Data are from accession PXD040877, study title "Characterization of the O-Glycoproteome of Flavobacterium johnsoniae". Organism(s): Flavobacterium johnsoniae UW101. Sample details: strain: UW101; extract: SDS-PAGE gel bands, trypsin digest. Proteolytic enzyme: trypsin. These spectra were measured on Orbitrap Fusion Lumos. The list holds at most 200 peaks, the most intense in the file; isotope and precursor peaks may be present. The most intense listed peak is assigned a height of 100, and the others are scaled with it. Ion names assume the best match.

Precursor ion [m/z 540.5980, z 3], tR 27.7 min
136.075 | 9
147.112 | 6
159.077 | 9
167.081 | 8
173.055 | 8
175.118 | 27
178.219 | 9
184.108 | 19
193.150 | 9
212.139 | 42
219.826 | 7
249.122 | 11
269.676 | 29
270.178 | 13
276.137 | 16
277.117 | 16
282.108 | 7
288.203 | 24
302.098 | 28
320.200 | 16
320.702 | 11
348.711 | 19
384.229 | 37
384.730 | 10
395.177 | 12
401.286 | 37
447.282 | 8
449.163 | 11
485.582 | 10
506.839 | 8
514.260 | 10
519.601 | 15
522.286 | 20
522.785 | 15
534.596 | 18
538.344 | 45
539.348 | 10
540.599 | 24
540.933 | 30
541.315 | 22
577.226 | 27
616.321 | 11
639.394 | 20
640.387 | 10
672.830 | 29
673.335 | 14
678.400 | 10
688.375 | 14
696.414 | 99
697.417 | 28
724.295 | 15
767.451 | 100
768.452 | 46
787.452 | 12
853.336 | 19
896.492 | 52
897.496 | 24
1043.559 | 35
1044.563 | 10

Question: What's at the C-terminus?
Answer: Arginine, i.e. R.

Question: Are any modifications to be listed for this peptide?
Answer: Yes. Mods: oxidation on M1 and deamidation on N3.

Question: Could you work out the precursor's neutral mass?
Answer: 1618.772 Da, found by subtracting 1.00728 from the m/z and multiplying the difference by 3.

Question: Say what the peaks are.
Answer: y1 +R (175.118), y2 +L (288.203), y3 +I (401.286), y4 +H (538.344), y4 2+ (269.676), y5 +T (639.394), y5 2+ (320.200), y6 +G (696.414), y6 2+ (348.711), y7 +A (767.451), y7 2+ (384.229), y8 +E (896.492), y9 +F (1043.559), y9 2+ (522.286), y12 2+ +N[Deamidated]GE (672.830), b2 +M[Oxidation]K (276.137), b5 +N[Deamidated]GE (577.226), b6 +F (724.295), b7 +E (853.336), y6-H2O (678.400), b2-CH4SO (212.139), p-H2O 3+ (534.596), p 3+ (540.599), GT internal (159.077), N[Deamidated]G internal (173.055), EF-CO internal (249.122), EF internal (277.117), N[Deamidated]GE internal (302.098), N[Deamidated]GEF internal (449.163), y4 2+ isotope (270.178), y5 2+ isotope (320.702), y7 2+ isotope (384.730), y9 2+ isotope (522.785), y4 isotope (539.348), p 3+ isotope (540.933), y12 2+ isotope (673.335), y6 isotope (697.417), y7 isotope (768.452), y8 isotope (897.496), y9 isotope (1044.563)

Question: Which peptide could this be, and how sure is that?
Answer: M[Oxidation]KN[Deamidated]GEFEAGTHILR (confidence 0.95)

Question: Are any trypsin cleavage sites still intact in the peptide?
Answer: 1 left uncut: after K2.

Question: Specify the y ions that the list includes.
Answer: y1, y2, y3, y4, y5, y6, y7, y8, y9 and y12.